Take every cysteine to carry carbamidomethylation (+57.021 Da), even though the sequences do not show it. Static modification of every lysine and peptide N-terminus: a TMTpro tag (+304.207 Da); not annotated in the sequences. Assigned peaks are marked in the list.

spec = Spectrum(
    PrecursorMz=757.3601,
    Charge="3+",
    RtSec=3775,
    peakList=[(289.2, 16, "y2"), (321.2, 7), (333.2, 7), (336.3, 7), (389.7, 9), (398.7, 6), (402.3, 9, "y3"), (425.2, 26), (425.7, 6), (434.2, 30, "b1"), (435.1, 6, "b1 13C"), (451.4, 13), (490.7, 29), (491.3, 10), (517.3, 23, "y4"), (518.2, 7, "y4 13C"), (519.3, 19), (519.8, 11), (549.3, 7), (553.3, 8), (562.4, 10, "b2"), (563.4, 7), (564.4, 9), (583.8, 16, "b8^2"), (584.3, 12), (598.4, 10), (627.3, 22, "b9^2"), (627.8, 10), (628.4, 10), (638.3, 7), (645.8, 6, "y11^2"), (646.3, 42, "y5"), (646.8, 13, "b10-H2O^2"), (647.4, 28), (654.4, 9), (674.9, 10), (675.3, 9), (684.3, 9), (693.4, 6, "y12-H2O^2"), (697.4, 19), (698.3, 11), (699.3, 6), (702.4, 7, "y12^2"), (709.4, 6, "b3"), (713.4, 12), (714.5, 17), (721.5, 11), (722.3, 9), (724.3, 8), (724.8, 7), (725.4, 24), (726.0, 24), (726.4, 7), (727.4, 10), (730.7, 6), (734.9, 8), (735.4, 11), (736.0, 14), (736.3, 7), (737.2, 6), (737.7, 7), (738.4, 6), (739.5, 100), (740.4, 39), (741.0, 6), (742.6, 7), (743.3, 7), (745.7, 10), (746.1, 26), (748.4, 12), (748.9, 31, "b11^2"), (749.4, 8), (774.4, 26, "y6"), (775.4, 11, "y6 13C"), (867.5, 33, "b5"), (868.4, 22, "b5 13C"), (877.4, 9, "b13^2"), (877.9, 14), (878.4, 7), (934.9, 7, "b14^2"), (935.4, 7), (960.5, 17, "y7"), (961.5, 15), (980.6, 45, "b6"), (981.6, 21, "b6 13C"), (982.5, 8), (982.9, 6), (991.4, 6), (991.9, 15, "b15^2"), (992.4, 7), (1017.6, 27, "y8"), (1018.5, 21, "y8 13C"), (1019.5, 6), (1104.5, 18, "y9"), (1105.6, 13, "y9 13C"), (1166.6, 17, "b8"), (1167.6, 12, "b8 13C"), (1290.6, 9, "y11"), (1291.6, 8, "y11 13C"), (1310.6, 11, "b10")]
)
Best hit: EQM[+15.9949]SALGESGWQEDINR
Confidence: 99%
Mods: oxidation on M3
Precursor mass error: -0.9 ppm
Share of listed intensity explained: 42%
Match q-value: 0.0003
Measured neutral mass: 2269.058 Da
Stretches of unproven order: S4-A5, G7-E8, N16-R17

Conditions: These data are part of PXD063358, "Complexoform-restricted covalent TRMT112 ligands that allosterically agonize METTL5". In terms of species, the sample is from Homo sapiens. Conditions of this sample: strain: Ramos; material: cells; extract: streptavidin enrichment of probe-labelled proteins (protein-directed ABPP); method: TMT multiplex, MS3, Orbitrap; multiplexed conditions: DMSO or competitors FWG-1A, FWG-1B, FWG-2A, FWG-2B (50 µM, 3 h) followed by alkyne probes FWG-3A, FWG-3B, FWG-4A, FWG-4B (10 µM, 1 h); fraction: 03. Digestion: trypsin. Spectra were acquired by CID fragmentation. MS2 resolution: low (0.5 m/z tolerance).